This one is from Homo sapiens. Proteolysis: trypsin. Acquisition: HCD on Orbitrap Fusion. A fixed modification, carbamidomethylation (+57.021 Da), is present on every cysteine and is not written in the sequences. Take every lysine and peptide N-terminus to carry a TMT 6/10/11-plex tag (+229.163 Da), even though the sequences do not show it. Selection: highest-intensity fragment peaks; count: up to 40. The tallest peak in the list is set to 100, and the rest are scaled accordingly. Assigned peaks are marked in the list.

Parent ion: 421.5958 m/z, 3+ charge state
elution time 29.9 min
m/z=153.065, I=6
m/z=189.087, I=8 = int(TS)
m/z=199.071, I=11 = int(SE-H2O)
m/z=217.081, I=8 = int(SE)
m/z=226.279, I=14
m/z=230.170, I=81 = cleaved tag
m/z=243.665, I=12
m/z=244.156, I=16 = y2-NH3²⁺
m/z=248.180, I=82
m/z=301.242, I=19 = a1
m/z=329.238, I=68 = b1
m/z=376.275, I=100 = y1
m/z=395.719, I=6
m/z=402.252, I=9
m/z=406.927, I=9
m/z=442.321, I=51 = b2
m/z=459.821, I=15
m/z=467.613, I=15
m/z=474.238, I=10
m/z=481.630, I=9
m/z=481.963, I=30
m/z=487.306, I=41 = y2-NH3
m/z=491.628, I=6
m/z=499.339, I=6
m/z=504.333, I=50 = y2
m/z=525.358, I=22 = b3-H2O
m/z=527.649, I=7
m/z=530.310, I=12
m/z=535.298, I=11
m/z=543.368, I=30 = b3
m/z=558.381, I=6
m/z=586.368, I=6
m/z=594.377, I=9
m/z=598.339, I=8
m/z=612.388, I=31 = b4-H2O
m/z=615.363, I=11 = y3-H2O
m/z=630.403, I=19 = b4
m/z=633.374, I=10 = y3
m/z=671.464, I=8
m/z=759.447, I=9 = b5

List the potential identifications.
VLTSEQK
Match confidence: near certain

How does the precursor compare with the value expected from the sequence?
Taking 421.5955 as the calculated m/z, the error equals +0.7 ppm.

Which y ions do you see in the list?
y1, y2 and y3.